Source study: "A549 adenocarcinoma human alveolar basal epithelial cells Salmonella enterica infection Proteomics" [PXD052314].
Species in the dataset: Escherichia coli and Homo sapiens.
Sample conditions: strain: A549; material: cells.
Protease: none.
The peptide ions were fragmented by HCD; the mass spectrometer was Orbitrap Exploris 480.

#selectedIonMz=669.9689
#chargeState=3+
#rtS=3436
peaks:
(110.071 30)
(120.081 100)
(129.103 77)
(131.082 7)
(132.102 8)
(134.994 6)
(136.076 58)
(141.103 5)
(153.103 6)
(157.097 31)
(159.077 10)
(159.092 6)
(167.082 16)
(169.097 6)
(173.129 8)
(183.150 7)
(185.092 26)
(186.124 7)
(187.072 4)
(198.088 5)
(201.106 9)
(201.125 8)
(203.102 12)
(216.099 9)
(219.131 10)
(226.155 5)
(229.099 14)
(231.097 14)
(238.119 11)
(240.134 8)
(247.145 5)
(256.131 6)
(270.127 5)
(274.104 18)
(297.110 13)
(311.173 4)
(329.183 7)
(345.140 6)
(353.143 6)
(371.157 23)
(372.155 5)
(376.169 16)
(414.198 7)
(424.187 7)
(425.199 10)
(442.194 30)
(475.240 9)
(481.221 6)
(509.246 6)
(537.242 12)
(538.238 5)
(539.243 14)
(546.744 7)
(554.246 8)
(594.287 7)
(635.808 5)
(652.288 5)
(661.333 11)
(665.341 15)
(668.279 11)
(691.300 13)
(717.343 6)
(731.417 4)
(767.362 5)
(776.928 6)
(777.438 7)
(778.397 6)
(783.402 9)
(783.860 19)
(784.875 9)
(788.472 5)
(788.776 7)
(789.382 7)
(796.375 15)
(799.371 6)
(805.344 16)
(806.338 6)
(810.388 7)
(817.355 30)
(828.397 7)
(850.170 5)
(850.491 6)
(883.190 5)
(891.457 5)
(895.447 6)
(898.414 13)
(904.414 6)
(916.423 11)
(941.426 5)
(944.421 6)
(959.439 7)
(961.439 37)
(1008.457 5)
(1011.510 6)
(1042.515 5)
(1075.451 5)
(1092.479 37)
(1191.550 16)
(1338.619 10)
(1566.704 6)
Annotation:
297.110  y2 +YD
425.199  y3 +K
554.246  y4 +E
691.300  y5 +H
805.344  y6 +N
904.414  y7 +V
961.439  y8 +G
481.221  y8^2
1092.479  y9 +M
546.744  y9^2
1191.550  y10 +V
1338.619  y11 +F
1566.704  y13 +PM
783.860  y13^2
185.092  b2 +PS
256.131  b3 +A
371.157  b4 +D
442.194  b5 +A
539.243  b6 +P
817.355  b8 +MF
916.423  b9 +V
944.421  y8-NH3
1075.451  y9-NH3
538.238  y9-NH3^2
167.082  b2-H2O
238.119  b3-H2O
353.143  b4-H2O
424.187  b5-H2O
898.414  b9-H2O
157.097  a2
414.198  a5
131.082  internal SA-CO
141.103  internal AP-CO
159.077  internal SA
169.097  internal AP
187.072  internal AD
201.106  internal PM-CO
229.099  internal PM
247.145  internal FV
274.104  internal SAD
345.140  internal SADA
376.169  internal PMF
475.240  internal PMFV
509.246  internal NHEK
110.071  imm(H)
120.081  imm(F)
136.076  imm(Y)
Peptide candidates:
- PSADAPMFVMGVNHEKYD | 99%
PTMs: none | Chemical formula: C88H130N22O28S2 | Calculated mass: 2006.8866 Da | Precursor mass error: -0.9 ppm | Matched intensity: 63%